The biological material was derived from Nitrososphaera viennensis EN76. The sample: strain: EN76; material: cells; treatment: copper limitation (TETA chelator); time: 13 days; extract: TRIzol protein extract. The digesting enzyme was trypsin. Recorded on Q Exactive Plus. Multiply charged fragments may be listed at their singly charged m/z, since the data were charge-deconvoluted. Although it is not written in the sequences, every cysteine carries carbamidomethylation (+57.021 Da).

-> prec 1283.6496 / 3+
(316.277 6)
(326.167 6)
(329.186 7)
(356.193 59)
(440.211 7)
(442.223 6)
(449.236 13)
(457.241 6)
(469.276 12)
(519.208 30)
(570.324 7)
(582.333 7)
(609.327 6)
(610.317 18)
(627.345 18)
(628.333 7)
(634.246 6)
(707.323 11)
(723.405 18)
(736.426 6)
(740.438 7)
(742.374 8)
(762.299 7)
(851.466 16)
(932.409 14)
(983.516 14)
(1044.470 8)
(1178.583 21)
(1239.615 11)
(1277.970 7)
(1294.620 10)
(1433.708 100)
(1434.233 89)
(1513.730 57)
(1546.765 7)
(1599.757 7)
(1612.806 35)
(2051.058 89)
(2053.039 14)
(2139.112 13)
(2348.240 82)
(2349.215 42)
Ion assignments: 449.236 = y4+, 707.323 = y6+ +EE, 1178.583 = y10+, 1513.730 = y13+ +YTA, 1612.806 = y14+ +V, 2051.058 = y18+, 2348.240 = y21+ +PLS, 1433.708 = y25++, 356.193 = b3+ +IQN, 469.276 = b4+ +L, 570.324 = b5+ +T, 627.345 = b6+ +G, 740.438 = b7+ +L, 983.516 = b9+ +QD, 1546.765 = y27-NH3++, 609.327 = b6-H2O+, 610.317 = b6-NH3+, 723.405 = b7-NH3+, 851.466 = b8-NH3+, 1277.970 = p-NH3+++, 457.241 = internal QNLT, 519.208 = internal PYEE
Proposed peptide: IQNLTGLQDPYEEPLSPDLIVYTAKETIEESTNK
Conf.: high
Molecular formula: C170H270N40O61; Calculated mass: 3847.9255 Da; Precursor mass error: +0.4 ppm; Cleavages seen: 13 of 33; Source protein: Adenylyl-sulfate kinase (cysC, A0A060HMS6); Protein positions: 137-170; Taxon: Nitrososphaera viennensis; Precursor neutral mass: 3847.927 Da